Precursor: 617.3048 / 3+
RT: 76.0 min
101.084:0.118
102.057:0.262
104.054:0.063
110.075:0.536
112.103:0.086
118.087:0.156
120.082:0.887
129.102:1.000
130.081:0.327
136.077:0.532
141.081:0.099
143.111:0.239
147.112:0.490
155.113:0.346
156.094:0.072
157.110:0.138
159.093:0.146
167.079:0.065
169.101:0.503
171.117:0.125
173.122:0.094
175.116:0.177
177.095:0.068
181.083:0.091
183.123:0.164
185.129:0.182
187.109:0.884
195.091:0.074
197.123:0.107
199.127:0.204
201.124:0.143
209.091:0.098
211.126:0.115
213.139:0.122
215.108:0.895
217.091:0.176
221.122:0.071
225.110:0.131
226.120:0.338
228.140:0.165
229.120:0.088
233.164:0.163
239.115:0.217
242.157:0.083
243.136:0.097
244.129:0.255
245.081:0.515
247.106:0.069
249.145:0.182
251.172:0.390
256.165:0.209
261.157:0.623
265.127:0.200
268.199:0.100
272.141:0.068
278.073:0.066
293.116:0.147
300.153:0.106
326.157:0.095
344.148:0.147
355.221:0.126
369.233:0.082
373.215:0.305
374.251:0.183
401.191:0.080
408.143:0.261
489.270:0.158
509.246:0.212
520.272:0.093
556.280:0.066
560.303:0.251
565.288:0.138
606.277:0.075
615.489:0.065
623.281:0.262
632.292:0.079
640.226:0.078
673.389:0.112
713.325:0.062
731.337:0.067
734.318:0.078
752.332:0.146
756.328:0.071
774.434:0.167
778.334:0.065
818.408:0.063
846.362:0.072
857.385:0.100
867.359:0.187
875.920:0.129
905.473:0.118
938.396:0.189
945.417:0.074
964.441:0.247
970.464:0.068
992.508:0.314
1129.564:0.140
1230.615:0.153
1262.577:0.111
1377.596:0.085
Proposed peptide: VDEYITHSMTLADINK (confidence 0.99)
Molecular formula: C80H128N20O28S; Calculated mass: 1848.8928 Da; Explained intensity: 33%; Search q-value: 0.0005; From protein: S-(hydroxymethyl)glutathione dehydrogenase (Q2XPW7); Position in protein: 345-360; Protein's organism: Solanum tuberosum; Order not shown by the fragments: Y4-I5, D13-I14
Marked peaks: 129.102 y1-H2O, 187.109 a2, 261.157 y2, 136.077 immonium Y, 147.112 y1, 992.508 y9, 102.057 immonium E, 408.143 DEY internal, 244.129 y2-NH3, 560.303 y5, 774.434 y7, 489.270 y4, 1230.615 y11, 344.148 b3, 1129.564 y10, 565.288 y10^2+, 875.920 y15^2+, 905.473 y8, 673.389 y6, 300.153 LAD internal, 945.417 b8, 272.141 y5-NH3^2+, 556.280 y10-H2O^2+, 818.408 y14^2+, 104.054 immonium M
Probable co-eluting peptide: FTC(+45.99)QNVGIADENGYNR [z=3] - 509.246 y4, 640.226 b5, 752.332 y6, 867.359 y7, 938.396 y8

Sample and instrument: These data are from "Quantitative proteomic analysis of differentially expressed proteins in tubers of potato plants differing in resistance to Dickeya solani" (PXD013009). Organism: Solanum tuberosum. The sample: material: tuber tissue. The digest was prepared with trypsin. Tandem mass spectra were obtained on Q Exactive.